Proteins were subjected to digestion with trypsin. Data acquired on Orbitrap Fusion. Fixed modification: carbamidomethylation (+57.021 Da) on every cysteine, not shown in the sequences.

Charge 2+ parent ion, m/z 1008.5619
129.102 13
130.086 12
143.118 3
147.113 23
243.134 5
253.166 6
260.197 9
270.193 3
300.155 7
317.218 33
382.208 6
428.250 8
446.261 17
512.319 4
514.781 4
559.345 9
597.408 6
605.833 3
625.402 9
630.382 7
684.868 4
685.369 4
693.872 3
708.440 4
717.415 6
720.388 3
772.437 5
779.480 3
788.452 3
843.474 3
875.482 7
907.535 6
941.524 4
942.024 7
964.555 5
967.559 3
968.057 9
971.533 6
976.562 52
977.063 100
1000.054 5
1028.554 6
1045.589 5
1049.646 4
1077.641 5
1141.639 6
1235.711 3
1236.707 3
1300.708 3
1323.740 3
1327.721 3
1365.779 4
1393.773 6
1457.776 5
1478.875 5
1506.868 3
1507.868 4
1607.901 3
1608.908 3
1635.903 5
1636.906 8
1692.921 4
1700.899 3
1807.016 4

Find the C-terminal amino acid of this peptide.
That is lysine (K).

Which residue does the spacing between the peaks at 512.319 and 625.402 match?
Observed difference: 113.083. Matching residue: leucine or isoleucine (L/I). Residue mass: 113.084.

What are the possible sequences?
LRELLM(+15.99)AQGLSASALEGLK
Probability: 0.99
Alternatives: none

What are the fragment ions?
129.102 -> y1-H2O | 130.086 -> y1-NH3 | 147.113 -> y1 | 243.134 -> int(EL) | 253.166 -> b2-NH3 | 260.197 -> y2 | 270.193 -> b2 | 300.155 -> int(LEG) | 317.218 -> y3 | 382.208 -> b3-NH3 | 428.250 -> y4-H2O | 446.261 -> y4 | 512.319 -> b4 | 514.781 -> b9++ | 559.345 -> y5 | 597.408 -> a5 | 605.833 -> b11-H2O++ | 625.402 -> b5 | 630.382 -> y6 | 684.868 -> b13-H2O++ | 685.369 -> b13-H2O++ isotope | 693.872 -> b13++ | 708.440 -> b6-CH4SO | 717.415 -> y7 | 720.388 -> b14-H2O++ | 772.437 -> b6 | 779.480 -> b7-CH4SO | 788.452 -> y8 | 843.474 -> b7 | 875.482 -> y9 | 907.535 -> b8-CH4SO | 964.555 -> b9-CH4SO | 971.533 -> b8 | 976.562 -> prec-CH4SO++ | 977.063 -> prec-CH4SO++ isotope | 1000.054 -> prec-NH3++ | 1028.554 -> b9 | 1045.589 -> y11 | 1077.641 -> b10-CH4SO | 1141.639 -> b10 | 1235.711 -> b12-CH4SO | 1236.707 -> b12-CH4SO isotope | 1327.721 -> y14-CH4SO | 1393.773 -> b14-CH4SO | 1457.776 -> b14 | 1506.868 -> b15-CH4SO | 1507.868 -> b15-CH4SO isotope | 1635.903 -> b16-CH4SO | 1636.906 -> b16-CH4SO isotope | 1692.921 -> b17-CH4SO